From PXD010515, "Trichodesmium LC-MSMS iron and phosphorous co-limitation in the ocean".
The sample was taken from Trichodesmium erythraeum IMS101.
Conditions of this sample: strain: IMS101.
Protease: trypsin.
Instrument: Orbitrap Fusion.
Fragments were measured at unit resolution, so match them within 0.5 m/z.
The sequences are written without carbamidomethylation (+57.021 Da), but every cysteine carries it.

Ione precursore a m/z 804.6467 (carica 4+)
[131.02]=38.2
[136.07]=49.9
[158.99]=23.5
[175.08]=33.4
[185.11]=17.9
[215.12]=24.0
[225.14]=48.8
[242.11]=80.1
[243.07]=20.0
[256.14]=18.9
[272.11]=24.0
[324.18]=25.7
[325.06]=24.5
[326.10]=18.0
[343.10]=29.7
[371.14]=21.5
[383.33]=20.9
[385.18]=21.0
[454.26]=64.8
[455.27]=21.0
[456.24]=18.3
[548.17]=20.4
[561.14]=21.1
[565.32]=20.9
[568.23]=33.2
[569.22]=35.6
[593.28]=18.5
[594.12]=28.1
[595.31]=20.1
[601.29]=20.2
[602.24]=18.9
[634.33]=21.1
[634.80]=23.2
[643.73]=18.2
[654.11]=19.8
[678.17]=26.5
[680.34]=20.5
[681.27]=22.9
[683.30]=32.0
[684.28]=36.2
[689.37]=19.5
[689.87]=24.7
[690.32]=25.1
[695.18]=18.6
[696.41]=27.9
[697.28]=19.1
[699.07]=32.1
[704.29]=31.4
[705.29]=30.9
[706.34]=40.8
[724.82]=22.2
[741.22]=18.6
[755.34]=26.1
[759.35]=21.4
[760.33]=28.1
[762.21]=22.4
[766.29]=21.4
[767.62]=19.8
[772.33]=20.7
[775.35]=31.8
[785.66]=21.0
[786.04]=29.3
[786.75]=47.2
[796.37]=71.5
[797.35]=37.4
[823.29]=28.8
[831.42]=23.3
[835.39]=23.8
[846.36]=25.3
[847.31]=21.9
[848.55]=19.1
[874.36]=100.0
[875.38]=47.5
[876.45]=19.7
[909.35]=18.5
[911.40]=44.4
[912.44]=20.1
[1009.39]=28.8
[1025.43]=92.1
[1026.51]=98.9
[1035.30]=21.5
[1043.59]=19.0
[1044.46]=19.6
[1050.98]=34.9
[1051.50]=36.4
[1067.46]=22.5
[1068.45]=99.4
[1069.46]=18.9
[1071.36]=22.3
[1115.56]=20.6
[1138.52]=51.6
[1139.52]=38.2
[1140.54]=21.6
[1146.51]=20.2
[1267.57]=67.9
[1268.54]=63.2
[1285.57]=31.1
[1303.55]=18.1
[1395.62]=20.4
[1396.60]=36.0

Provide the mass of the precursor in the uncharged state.
Result 3214.558 Da; calc: (m/z − 1.00728) × 4.

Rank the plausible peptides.
LQPPHWWVAPSASSYLQEINDLNDAAHR - 99%

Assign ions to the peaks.
y1 175.08, y4 454.26, y5 569.22, y6 683.30, y7 796.37, y8 911.40, y9 1025.43, y10 1138.52, y11 1267.57, y12 1395.62, y19 2+ 1051.50, b2 242.11, b6 759.35, b8 1044.46, b9 1115.56, b8-H2O 1026.51, Imm-Y 136.07, Imm-W 158.99, y4 M+1 455.27, y7 M+1 797.35, y8 M+1 912.44, y10 M+1 1139.52, y11 M+1 1268.54